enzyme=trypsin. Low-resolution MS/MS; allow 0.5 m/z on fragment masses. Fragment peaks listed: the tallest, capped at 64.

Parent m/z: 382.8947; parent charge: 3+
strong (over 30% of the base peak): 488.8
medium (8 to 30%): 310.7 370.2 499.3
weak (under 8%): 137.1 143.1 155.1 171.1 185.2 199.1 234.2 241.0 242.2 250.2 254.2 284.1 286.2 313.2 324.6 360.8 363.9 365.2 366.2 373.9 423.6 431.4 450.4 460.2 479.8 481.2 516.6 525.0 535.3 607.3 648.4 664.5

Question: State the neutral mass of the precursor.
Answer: Neutral mass = 3 × (m/z − 1.00728) = 1145.662 Da.

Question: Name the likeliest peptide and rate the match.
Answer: GIDK[+8.0142]IIEGASK[+8.0142] [secure]

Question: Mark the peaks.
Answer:
| m/z | ion |
|---|---|
| 488.8 | y9(2+) |
| 370.2 | y4 |
| 499.3 | y5 |
| 143.1 | a2 |
| 479.8 | y9-18(2+) |
| 171.1 | b2 |
| 324.6 | b6(2+) |
| 535.3 | b5 |
| 648.4 | b6 |
| 431.4 | y8(2+) |
| 155.1 | y1 |
| 250.2 | y5(2+) |
| 286.2 | b3 |

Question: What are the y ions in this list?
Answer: y1, y4, y5, y8 and y9.

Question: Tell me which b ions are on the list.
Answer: b2, b3, b5 and b6.